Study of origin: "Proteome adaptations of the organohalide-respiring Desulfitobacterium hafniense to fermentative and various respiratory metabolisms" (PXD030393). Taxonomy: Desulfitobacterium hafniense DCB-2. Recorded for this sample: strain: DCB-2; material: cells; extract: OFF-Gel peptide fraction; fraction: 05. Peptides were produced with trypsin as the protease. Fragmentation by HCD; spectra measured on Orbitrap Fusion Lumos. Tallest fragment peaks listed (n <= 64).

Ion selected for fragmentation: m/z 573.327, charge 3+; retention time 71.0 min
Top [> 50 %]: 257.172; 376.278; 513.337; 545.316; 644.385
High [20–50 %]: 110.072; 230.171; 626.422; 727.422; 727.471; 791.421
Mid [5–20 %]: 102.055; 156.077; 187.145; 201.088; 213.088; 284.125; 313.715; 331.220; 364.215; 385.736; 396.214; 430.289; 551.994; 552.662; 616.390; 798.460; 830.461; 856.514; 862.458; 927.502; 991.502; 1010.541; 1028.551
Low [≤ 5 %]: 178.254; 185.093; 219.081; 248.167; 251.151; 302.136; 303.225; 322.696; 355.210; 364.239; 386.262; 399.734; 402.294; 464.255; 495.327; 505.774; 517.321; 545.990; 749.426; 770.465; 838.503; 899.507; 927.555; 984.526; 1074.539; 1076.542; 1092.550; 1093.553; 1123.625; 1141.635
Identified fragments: y_1 +K[TMT6plex] (376.278), y_2 +H (513.337), y_2^2 (257.172), y_3 +L (626.422), y_3^2 (313.715), y_4 +T (727.471), y_4^2 (364.239), y_5 +E (856.514), y_6 +A (927.555), b_1 +[TMT6plex]-T (331.220), b_2 +V (430.289), b_3 +D (545.316), b_4 +V (644.385), b_5 +M[Oxidation] (791.421), b_6 +A (862.458), b_7 +E (991.502), b_8 +T (1092.550), y_2-H2O (495.327), y_5-H2O (838.503), b_5-CH4SO (727.422), b_6-CH4SO (798.460), b_7-CH4SO (927.502), b_8-CH4SO (1028.551), b_8-H2O (1074.539), b_9-CH4SO (1141.635), a_1 (303.225), a_2 (402.294), a_3 (517.321), a_4 (616.390), prec-CH4SO^3 (551.994), internal AE (201.088), internal M[Oxidation]A (219.081), internal LH (251.151), internal AET-H2O (284.125), internal AET (302.136), imm. E (102.055), imm. H (110.072), intact tag (230.171), b_8 iso1 (1093.553)
Rank 1: [TMT6plex]-TVDVM[Oxidation]AETLHK[TMT6plex] (prob. 0.99)
PTMs: a TMT 6/10/11-plex tag on the N-terminus, oxidation on M5 and a TMT 6/10/11-plex tag on K11; Formula: C69[13C]8H130N16[15N]2O23S; Theoretical neutral mass: 1716.9486 Da; Explained intensity: 86%; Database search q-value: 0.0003; Protein match: Riboflavin synthase (Dhaf_2809, B8FXB4); Protein positions: 59-69; Peptide ends: one end was not made by the enzyme; Order not fixed by the main ion series: none